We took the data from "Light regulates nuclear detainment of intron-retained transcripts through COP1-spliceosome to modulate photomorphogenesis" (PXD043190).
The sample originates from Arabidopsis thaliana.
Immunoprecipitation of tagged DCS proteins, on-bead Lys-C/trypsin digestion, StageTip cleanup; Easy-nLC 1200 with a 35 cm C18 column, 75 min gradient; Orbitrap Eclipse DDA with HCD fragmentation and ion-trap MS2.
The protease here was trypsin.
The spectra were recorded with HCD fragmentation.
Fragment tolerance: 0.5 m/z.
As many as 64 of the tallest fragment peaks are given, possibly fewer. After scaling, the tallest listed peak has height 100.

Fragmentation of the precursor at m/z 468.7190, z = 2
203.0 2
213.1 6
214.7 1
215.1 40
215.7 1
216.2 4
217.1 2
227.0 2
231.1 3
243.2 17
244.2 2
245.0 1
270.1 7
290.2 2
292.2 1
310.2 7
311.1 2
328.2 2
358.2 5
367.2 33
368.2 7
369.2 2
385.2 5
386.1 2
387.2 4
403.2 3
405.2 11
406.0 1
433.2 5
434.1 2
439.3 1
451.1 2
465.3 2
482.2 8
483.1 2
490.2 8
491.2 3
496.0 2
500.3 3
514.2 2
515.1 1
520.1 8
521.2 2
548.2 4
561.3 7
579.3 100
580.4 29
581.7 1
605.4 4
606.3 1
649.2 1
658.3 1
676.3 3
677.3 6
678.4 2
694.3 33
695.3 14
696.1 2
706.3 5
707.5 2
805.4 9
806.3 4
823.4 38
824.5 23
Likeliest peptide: IEDPDGYK
Confidence in the match: 99%
Calculated mass: 935.4236 Da
Intensity explained: 75%
Bonds covered: 6 of 7
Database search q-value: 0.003
Precursor neutral mass: 935.423 Da
Termini: one end was not made by the enzyme
Stretches of unproven order: Y7-K8
Assigned peaks:
215.1,a2
243.2,b2
290.2,y5²⁺
310.2,y2
358.2,b3
367.2,y3
368.2,y3 iso1
482.2,y4
483.1,y4 iso1
561.3,y5-H2O
579.3,y5
580.4,y5 iso1
676.3,y6-H2O
677.3,y6-NH3
678.4,y6-NH3 iso1
694.3,y6
695.3,y6 iso1
805.4,y7-H2O
823.4,y7
824.5,y7 iso1